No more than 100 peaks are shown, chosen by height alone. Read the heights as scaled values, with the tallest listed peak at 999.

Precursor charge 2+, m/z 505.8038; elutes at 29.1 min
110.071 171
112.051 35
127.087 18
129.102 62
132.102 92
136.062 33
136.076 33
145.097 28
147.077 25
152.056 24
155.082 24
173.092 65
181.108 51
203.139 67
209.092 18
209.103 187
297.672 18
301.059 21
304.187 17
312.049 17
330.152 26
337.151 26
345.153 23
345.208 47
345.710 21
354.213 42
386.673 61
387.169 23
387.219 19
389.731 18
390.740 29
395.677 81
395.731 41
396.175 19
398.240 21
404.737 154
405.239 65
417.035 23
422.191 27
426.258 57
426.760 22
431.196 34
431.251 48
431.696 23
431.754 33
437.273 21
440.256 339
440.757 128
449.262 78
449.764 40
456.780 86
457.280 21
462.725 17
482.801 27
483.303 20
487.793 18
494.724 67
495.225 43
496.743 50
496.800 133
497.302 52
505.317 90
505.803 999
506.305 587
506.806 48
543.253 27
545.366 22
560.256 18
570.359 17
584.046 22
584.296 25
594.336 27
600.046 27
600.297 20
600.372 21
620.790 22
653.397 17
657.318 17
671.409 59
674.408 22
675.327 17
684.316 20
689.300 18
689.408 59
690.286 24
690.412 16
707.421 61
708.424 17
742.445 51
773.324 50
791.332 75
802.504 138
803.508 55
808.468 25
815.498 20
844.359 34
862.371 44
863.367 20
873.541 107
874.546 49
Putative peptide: HAKEKLTAL (99%)
PTMs: none
Formula: C45H79N13O13
Monoisotopic mass: 1009.5920 Da
Share of listed intensity explained: 67%
Backbone bonds with an ion: 8 of 8
Protein: Apolipoprotein B-100 (APOB, P04114)
Organism: Homo sapiens
Observed mass: 1009.593 Da
Ions assigned: immonium H 110.07, y1+ 132.10, int(TA-CO) 145.10, int(TA-H2O) 155.08, int(TA) 173.09, a2+ 181.11, y2+ 203.14, b2+ 209.10, b5++ 297.67, y3+ 304.19, b6-H2O++ 345.21, b6-H2O++ iso1 345.71, b6++ 354.21, b7-H2O++ 395.73, b7++ 404.74, b7++ iso1 405.24, b8-H2O++ 431.25, b8-H2O++ iso1 431.75, y8++ 437.27, b8++ 440.26, b8++ iso1 440.76, int(AKEK) 457.28, precursor-H2O++ 496.80, precursor-H2O++ iso1 497.30, precursor++ 505.80, precursor++ iso1 506.31, precursor++ iso2 506.81, y5+ 545.37, b5+ 594.34, y6+ 674.41, b6-H2O+ 689.41, b6-H2O+ iso1 690.41, b6+ 707.42, b6+ iso1 708.42, y7+ 802.50, y7+ iso1 803.51, b7+ 808.47, y8+ 873.54, y8+ iso1 874.55

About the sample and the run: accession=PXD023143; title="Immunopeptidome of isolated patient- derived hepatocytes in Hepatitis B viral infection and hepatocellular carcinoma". The sample analysed here came from Homo sapiens. Recorded for this sample: extract: HLA-I bound peptides (immunoprecipitation). Protease: none. Fragmentation by HCD; spectra measured on Orbitrap Fusion Lumos.